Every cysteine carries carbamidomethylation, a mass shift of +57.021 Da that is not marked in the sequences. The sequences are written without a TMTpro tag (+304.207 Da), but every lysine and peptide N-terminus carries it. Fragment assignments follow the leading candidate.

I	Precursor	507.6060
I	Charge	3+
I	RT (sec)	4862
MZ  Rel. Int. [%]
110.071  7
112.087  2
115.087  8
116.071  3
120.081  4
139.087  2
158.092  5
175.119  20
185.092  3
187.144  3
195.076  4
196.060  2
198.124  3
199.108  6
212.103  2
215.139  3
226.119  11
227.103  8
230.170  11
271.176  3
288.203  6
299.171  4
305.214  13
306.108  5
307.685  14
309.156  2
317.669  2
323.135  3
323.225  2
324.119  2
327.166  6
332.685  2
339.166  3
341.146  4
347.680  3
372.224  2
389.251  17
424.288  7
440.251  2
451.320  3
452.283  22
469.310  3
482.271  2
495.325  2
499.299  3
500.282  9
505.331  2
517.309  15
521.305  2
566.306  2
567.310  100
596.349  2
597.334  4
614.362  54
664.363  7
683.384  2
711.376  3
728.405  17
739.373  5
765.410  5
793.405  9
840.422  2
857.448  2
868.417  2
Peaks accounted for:
112.087: imm. R-17
120.081: imm. F
158.092: y1-17
175.119: y1
187.144: internal TL-28
198.124: internal PQ-28
199.108: internal PE-28
212.103: internal NP
215.139: internal TL
226.119: internal PQ
227.103: internal PE
271.176: y2-17
288.203: y2
299.171: y5-17^2
305.214: whole tag
307.685: y5^2
309.156: internal PQT-18
323.135: internal PEN-18
327.166: internal PQT
341.146: internal PEN
372.224: y3-17
389.251: y3
424.288: a1
440.251: internal PQTL
452.283: b1
499.299: y4-18
500.282: y4-17
517.309: y4
567.310: b2
596.349: y5-18
597.334: y5-17
614.362: y5
664.363: b3
711.376: y6-17
728.405: y6
765.410: a4
793.405: b4
840.422: y7-17
857.448: y7
Best match: FDPENPQTLR
Chance of being right: 99%
Bond coverage: 9 of 9
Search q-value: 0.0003
From protein: RNA-binding protein with multiple splicing 2 (RBPMS2, Q6ZRY4)
Residues: 93-102

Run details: Source species: Homo sapiens. The digest was prepared with trypsin. The fragmentation method was HCD, and the measurements were made on Orbitrap Exploris 480.